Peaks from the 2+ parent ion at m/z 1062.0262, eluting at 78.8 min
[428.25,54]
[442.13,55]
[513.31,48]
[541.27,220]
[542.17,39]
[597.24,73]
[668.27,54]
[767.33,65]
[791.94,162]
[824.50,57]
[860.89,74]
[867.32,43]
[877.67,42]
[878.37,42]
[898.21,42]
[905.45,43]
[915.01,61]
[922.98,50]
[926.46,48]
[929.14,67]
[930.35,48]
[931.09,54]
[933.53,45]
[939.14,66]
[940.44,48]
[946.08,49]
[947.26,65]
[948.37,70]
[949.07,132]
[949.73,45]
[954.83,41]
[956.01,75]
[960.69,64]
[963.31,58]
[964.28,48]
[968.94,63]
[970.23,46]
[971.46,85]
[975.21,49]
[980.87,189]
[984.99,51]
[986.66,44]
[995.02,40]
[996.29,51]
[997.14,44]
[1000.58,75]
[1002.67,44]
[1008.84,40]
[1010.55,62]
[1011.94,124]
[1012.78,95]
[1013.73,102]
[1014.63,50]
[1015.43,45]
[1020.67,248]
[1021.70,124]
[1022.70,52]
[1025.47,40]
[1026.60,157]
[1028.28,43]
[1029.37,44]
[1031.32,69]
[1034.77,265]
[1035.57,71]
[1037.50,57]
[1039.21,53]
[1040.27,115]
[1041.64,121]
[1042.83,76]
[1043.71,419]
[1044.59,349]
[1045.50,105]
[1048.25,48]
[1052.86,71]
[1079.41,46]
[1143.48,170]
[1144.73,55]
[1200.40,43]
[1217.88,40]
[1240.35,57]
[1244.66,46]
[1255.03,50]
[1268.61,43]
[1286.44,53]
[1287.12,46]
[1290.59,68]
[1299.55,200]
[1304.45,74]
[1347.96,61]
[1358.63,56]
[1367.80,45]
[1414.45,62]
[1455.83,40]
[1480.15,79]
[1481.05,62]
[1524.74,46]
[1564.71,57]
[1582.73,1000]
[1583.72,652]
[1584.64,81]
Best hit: VIDNVPADGVVNYVAGDMFK
Confidence in the match: 99%
Modified residues: none | Elemental formula: C95H147N23O30S | Backbone bonds with an ion: 8 of 19 | Measured neutral mass: 2122.038 Da | Order not shown by the fragments: V1-N4, P6-D8, G9-V10, N12-Y13, G16-K20
Peak annotations: {"b4": 442.13, "a5": 513.31, "b5": 541.27, "b5 isotope": 542.17, "y5": 597.24, "y6": 668.27, "y7": 767.33, "y15++": 791.94, "b8": 824.50, "b11": 1079.41, "y10": 1143.48, "y12": 1299.55, "b14": 1455.83, "y15-H2O": 1564.71, "y15": 1582.73}

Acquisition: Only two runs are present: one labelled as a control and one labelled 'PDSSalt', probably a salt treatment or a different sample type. Protein cleavage by trypsin. Fragmentation mode: CID. Fragments were measured at unit resolution, so match them within 0.5 m/z.